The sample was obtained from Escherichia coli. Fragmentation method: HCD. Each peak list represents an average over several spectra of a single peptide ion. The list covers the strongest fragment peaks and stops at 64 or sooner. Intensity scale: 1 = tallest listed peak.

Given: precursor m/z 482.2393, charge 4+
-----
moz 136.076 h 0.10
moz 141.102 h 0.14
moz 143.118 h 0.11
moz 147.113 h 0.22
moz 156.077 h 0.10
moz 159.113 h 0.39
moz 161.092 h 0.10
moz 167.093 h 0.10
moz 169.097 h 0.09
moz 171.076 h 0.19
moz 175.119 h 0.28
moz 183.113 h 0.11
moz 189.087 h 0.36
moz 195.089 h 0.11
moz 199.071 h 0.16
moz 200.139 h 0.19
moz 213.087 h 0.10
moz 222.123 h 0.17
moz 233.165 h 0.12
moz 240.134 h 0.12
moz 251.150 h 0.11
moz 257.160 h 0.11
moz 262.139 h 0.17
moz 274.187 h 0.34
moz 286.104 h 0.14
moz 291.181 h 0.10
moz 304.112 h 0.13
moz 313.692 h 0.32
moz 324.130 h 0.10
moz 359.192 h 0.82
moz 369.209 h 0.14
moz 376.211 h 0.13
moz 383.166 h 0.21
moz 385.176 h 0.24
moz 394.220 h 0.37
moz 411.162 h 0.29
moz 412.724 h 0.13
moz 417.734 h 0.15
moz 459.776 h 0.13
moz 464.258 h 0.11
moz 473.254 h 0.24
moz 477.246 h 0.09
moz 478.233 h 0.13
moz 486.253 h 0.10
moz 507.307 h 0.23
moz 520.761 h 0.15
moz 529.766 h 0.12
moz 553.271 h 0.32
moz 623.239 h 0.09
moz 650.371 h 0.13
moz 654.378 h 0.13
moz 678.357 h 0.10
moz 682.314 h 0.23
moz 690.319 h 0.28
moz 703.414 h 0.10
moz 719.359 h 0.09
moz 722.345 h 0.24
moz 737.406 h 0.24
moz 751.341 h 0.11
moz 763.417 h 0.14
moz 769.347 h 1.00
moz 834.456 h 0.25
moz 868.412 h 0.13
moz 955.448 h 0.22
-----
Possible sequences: {"[Carbamidomethyl]-AKHLFTSESVSEGHPDK": "moderate", "AKH[Carbamidomethyl]LFTSESVSEGHPDK": "very low", "AK[Carbamidomethyl]HLFTSESVSEGHPDK": "very low"}
Protein: S-adenosylmethionine synthase (metK, P0A817) | Position in protein: 2-18
Peak identities for the leading candidate: y_7 769.347, y_3 359.192, b_3 394.220, internal TS 189.087, y_5 553.271, internal SEGH 411.162, b_6-H2O 737.406, y_7^2 385.176, b_4 507.307, y_6 682.314, y_1 147.113, y_9 955.448, internal TS-H2O 171.076, y_2 262.139, b_9-H2O^2 520.761, b_6-H2O^2 369.209, internal SES-H2O 286.104, y_8 868.412, y_9^2 478.233, internal SES 304.112, b_7-H2O^2 412.724, b_5 654.378, b_3-H2O 376.211, b_2-NH3 240.134, b_9^2 529.766, internal GH 195.089, internal HL 251.150, b_2 257.160, y_7-H2O 751.341, internal PD 213.087, internal GH-CO 167.093, internal TS-CO 161.092, b_8^2 486.253, internal EGH 324.130, b_8-H2O^2 477.246